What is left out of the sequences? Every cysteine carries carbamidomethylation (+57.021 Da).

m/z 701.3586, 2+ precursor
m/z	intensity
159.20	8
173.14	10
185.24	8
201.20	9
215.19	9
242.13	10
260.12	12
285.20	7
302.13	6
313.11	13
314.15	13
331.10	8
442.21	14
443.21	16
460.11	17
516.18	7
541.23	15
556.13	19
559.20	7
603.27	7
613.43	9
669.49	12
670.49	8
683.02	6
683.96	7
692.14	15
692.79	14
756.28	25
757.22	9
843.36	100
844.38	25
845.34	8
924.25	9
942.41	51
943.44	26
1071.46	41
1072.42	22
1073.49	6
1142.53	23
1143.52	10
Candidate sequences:
- TGTAEVSSILEER[Label:13C(6)15N(4)] (secure, 99%)
Chemical formula: C51[13C]6H98N12[15N]4O24; Error: +0.3 ppm; Matched intensity: 81%; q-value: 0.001; Measured neutral mass: 1400.703 Da; Order not fixed by the main ion series: T1-G2
Fragment ions:
y(7): 843.36
y(8): 942.41
y(9): 1071.46
y(8) 13C: 943.44
y(6): 756.28
y(7) 13C: 844.38
y(10): 1142.53
y(9) 13C: 1072.42
y(4): 556.13
b(5): 460.11
y(3): 443.21
precursor-18^2: 692.14
b(6)-18: 541.23
b(5)-18: 442.21
b(4)-18: 313.11
b(3): 260.12
y(5): 669.49
b(3)-18: 242.13
y(10) 13C: 1143.52
y(11)-18^2: 613.43
y(6) 13C: 757.22
b(2): 159.20
b(4): 331.10
y(1): 185.24
b(6): 559.20

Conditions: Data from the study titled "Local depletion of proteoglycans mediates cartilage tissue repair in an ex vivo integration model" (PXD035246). The analysed material came from Sus scrofa domesticus. Sample details: material: articular cartilage explant; medium: SILAC DMEM with 10% dialyzed FBS, heavy arginine and lysine. Digest: trypsin. For these measurements the instrument was Orbitrap Fusion Lumos and fragmentation was done by HCD. Low-resolution MS/MS; allow 0.5 m/z on fragment masses.